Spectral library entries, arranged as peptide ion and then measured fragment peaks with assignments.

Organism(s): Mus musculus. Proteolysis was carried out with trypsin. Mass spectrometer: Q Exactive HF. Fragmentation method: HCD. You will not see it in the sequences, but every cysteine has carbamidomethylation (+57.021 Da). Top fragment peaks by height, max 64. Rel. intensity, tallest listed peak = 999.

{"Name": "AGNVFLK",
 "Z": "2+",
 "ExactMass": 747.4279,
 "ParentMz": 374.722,
 "peakList": [[147.113, 407, "y1"], [155.126, 36], [156.077, 118], [167.045, 37], [171.149, 214], [172.153, 237], [175.119, 57], [181.061, 52], [184.072, 42], [208.809, 344], [208.822, 37], [209.056, 69], [219.134, 37], [219.149, 39], [226.029, 47], [226.083, 101, "b3-NH3"], [233.145, 47], [233.165, 75], [238.119, 41], [242.187, 37, "y2-H2O"], [243.109, 88, "b3"], [247.144, 92], [249.160, 80], [255.145, 74], [260.197, 297, "y2"], [261.160, 44], [263.103, 222], [266.114, 115], [270.975, 58], [271.974, 63], [280.130, 119], [285.010, 88], [286.010, 307], [287.007, 666], [288.007, 819], [289.003, 221], [291.098, 53], [302.060, 36], [305.066, 44], [307.139, 62], [308.124, 87], [310.232, 39], [313.231, 51], [325.151, 38, "b4-NH3"], [328.176, 145], [342.178, 46, "b4"], [356.071, 165], [356.237, 474], [357.067, 239], [357.202, 89], [357.694, 61], [358.068, 999], [359.065, 415], [368.162, 58], [368.230, 41], [407.266, 481, "y3"], [454.209, 37], [473.284, 197], [506.334, 185, "y4"], [516.318, 40], [561.361, 41], [617.365, 71], [636.347, 130], [648.395, 99]]}
Confidence in the match: very likely

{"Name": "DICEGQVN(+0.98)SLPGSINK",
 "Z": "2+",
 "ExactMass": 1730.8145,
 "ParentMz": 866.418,
 "peakList": [[147.113, 67, "y1"], [156.103, 33], [159.236, 32], [168.065, 29], [168.148, 30], [178.053, 53], [186.076, 29], [199.071, 30], [201.124, 155, "a2"], [204.087, 28], [208.121, 308], [208.133, 999], [208.144, 87], [228.135, 37, "int QV"], [229.118, 106, "b2"], [231.574, 28], [252.493, 26], [259.662, 27], [261.156, 114, "y2"], [290.081, 151, "int CE"], [298.140, 46], [305.056, 182], [313.150, 35], [347.102, 72, "int CEG"], [355.198, 30, "int SLPG"], [364.127, 32], [374.240, 38, "y3"], [389.149, 111, "b3"], [475.161, 107, "int CEGQ"], [517.241, 70], [518.193, 36, "b4"], [597.336, 47, "y6-H2O"], [615.347, 744, "y6"], [703.267, 32, "b6"], [728.430, 59, "y7"], [802.347, 42, "b7"], [815.460, 69, "y8"], [930.489, 223, "y9"], [1029.557, 195, "y10"], [1140.589, 35, "y11-NH3"], [1141.586, 40, "y11-NH3 13C"], [1197.621, 43, "y12-NH3"], [1214.633, 135, "y12"], [1224.145, 31], [1343.673, 104, "y13"], [1695.674, 36]]}
Confidence in the match: near certain

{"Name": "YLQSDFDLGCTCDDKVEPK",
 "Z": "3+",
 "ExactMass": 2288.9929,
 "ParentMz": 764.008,
 "peakList": [[147.113, 134, "y1"], [173.129, 87], [183.113, 82], [186.088, 77], [187.144, 93], [198.088, 66, "int QS-H2O"], [201.124, 203], [215.140, 113], [216.098, 71, "int QS"], [226.155, 142, "y2-H2O"], [242.150, 79, "int LQ"], [244.166, 752, "y2"], [249.160, 999, "a2"], [263.103, 97, "int DF"], [277.155, 248, "b2"], [289.097, 87], [296.197, 157], [298.177, 74], [305.050, 116], [341.219, 375], [355.198, 170, "y3-H2O"], [378.130, 90, "int DFD"], [397.245, 190], [405.214, 87, "b3"], [411.261, 65], [415.255, 81], [418.139, 80], [455.262, 91], [465.163, 116, "int SDFD"], [473.282, 101], [531.225, 117], [564.908, 73], [569.315, 75], [576.196, 147], [600.373, 119, "y5"], [601.339, 116], [654.780, 205, "y11++"], [666.286, 118], [684.333, 93], [711.326, 173, "y12++"], [768.837, 126, "y13++"], [769.430, 353], [774.417, 109], [783.401, 100], [842.372, 152, "y14++"], [883.474, 85], [898.426, 187], [899.883, 80, "y15++"], [943.401, 271, "y16++"], [990.450, 108, "y8"], [998.424, 72, "y17-H2O++"], [998.921, 261, "y17-NH3++"], [999.486, 415], [1045.565, 107], [1065.395, 131], [1091.507, 182, "y9"], [1112.561, 251], [1178.481, 87], [1213.606, 252], [1251.533, 88, "y10"], [1308.558, 361, "y11"], [1326.689, 82], [1421.636, 110, "y12"], [1753.670, 86]]}
Confidence in the match: near certain